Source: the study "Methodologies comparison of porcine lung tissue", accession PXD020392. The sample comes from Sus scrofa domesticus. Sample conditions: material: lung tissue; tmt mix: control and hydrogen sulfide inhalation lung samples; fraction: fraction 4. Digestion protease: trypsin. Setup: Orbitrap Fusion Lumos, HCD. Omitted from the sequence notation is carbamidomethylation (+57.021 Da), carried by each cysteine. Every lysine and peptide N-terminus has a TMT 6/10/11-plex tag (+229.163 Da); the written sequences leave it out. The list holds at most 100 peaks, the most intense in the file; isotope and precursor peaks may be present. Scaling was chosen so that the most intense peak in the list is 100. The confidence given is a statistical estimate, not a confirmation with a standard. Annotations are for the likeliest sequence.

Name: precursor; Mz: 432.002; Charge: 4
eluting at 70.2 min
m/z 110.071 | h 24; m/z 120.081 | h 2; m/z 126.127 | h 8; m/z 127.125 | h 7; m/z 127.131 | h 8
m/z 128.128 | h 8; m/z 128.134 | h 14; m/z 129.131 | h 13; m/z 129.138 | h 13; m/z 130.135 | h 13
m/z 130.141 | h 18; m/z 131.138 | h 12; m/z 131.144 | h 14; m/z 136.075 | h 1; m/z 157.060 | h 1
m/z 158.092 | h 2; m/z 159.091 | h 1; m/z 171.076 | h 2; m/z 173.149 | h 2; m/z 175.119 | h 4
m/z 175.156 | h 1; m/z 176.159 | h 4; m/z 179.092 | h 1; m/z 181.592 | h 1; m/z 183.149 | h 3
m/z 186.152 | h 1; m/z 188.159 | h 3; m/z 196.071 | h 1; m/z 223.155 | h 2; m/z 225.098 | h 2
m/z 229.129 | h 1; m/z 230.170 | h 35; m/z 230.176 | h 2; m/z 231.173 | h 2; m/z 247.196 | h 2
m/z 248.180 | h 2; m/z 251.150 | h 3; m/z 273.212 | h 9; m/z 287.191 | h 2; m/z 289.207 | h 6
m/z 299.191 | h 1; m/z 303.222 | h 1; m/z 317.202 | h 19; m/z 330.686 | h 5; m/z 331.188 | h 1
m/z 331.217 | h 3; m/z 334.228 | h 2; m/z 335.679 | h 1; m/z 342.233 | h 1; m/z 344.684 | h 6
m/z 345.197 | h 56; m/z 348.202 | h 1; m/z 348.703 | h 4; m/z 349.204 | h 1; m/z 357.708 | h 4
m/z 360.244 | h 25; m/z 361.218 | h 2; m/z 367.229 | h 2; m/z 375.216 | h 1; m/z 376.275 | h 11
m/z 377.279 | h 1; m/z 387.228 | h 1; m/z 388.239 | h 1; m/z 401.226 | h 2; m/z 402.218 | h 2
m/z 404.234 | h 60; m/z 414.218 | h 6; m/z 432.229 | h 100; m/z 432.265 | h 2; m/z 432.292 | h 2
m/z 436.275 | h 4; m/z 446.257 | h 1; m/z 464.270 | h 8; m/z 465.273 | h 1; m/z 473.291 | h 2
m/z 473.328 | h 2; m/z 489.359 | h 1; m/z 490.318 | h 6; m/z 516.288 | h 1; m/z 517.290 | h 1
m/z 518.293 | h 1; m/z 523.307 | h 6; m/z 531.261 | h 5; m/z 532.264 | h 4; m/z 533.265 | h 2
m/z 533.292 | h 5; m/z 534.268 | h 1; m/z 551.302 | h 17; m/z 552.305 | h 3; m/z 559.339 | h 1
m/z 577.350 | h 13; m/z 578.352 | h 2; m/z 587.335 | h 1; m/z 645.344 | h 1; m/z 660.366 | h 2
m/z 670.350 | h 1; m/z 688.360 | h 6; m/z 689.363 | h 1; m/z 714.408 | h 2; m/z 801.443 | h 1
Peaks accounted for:
  230.170 intact tag
  110.071 imm. H
  317.202 b1
  130.141 tag reporter
  551.302 b3
  131.144 tag reporter
  128.134 tag reporter
  130.135 tag reporter
  129.131 tag reporter
  577.350 y3
  129.138 tag reporter
  131.138 tag reporter
  376.275 y1
  127.131 tag reporter
  126.127 tag reporter
  128.128 tag reporter
  464.270 b2
  127.125 tag reporter
  490.318 y2
  523.307 a3
  289.207 a1
  688.360 b4
  344.684 b4²⁺
  533.292 b3-H2O
  436.275 a2
  357.708 y4²⁺
  348.703 y4-H2O²⁺
  552.305 b3 13C
  120.081 imm. F
  660.366 a4
  714.408 y4
  231.173 intact tag 13C
  578.352 y3 13C
  473.291 y2-NH3
  401.226 b5²⁺
  377.279 y1 13C
  465.273 b2 13C
  559.339 y3-H2O
  446.257 b2-H2O
  335.679 b4-H2O²⁺
  348.202 int(HLP)
  349.204 y4-H2O²⁺ 13C
  670.350 b4-H2O
  801.443 b5
  689.363 b4 13C
Proposed peptides:
* SFSHLPLHSNK: 99%
Mods: only the fixed ones | Molecular formula: C73[13C]8H127N19[15N]2O20 | Precursor neutral mass: 1723.979 Da | Residues whose order the peaks leave open: P6-L7